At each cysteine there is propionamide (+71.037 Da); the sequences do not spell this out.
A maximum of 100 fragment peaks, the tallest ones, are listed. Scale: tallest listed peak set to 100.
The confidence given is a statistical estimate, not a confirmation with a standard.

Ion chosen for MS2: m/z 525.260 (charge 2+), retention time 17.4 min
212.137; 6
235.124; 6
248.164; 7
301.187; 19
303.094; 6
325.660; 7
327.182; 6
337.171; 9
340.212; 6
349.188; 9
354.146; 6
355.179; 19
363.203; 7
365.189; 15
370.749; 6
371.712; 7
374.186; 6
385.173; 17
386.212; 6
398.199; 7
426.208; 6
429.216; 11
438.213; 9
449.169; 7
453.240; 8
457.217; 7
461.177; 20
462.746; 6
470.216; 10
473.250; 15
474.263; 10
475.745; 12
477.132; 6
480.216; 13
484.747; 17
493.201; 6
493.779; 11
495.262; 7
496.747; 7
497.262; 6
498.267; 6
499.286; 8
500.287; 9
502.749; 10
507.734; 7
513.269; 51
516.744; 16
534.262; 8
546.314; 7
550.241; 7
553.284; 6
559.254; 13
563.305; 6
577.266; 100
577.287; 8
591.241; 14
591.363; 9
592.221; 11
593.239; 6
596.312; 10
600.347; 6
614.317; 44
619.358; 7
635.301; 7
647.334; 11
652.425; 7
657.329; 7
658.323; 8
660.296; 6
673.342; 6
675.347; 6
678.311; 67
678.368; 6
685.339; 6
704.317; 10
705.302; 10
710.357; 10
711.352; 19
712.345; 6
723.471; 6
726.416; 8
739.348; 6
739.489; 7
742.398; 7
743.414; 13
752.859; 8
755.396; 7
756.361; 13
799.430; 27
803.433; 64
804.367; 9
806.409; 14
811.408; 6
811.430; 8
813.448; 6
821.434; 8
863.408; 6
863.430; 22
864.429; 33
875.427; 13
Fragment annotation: 301.187 (y3-CH4SO), 355.179 (b3-NH3), 365.189 (y3), 385.173 (internal-TPDA), 473.250 (b4), 480.216 (y4), 513.269 (y5-CH4SO), 516.744 (precursor-NH3^2), 553.284 (b5-NH3), 559.254 (y5-H2O), 577.266 (y5), 614.317 (y6-CH4SO), 660.296 (y6-H2O), 678.311 (y6), 685.339 (b6), 739.348 (b7-NH3), 756.361 (b7), 799.430 (y8-CH4SO), 806.409 (y7), 863.430 (y8)
Plausible peptides:
#1 WGKTPDAM[+15.9949]K, probability 0.99
PTMs: oxidation on M8 | Chemical formula: C46H72N12O14S | Calculated mass: 1048.5012 Da | Matched intensity: 40% | Bond coverage: 7 of 8 | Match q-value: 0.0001 | Neutral mass: 1048.505 Da | Cleavage: one end was not made by the enzyme | Order not fixed by the main ion series: M8-K9

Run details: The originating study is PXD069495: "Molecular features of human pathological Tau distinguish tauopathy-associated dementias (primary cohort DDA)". Sample source (organism): Homo sapiens. The enzyme used for digestion was trypsin. Mass spectrometer: timsTOF Pro.